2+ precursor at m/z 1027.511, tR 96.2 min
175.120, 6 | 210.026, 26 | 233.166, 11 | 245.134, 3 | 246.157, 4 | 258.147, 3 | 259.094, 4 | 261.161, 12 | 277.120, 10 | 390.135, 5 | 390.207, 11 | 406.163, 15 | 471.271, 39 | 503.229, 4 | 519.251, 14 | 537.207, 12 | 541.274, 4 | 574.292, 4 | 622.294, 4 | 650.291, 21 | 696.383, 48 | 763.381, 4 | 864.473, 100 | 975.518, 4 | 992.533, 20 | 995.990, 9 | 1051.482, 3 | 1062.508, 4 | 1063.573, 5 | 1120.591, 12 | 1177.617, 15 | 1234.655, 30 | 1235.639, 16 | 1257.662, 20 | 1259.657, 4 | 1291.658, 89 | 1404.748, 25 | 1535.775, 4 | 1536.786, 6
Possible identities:
#1 IFEEMLGGGGAQPAPQPQAR (prob. 99%)
Modifications: none | Molecular formula: C89H140N26O28S | Monoisotopic mass: 2053.0051 Da | Share of listed intensity explained: 81% | Cleavages seen: 14 of 19 | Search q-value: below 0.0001 | Order not shown by the fragments: I1-F2, P13-A14, P15-Q16, P17-Q18
Peak annotations: {"864.47": "y8", "1291.66": "y14", "696.38": "y6", "471.27": "y4", "1404.75": "y15", "650.29": "b5", "992.53": "y9", "1177.62": "y12", "406.16": "int. FEE", "519.25": "b4", "537.21": "int. FEEM", "261.16": "b2", "1120.59": "y11", "233.17": "a2", "390.21": "b3", "277.12": "int. FE", "175.12": "y1", "1536.79": "y16 iso1", "1063.57": "y10", "390.14": "int. EEM", "259.09": "int. EE", "1062.51": "b11", "622.29": "a5", "246.16": "y2", "975.52": "y9-17", "1535.78": "y16", "763.38": "b6", "245.13": "int. ML"}

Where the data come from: Protein cleavage by trypsin. Note that the instrument was Q Exactive.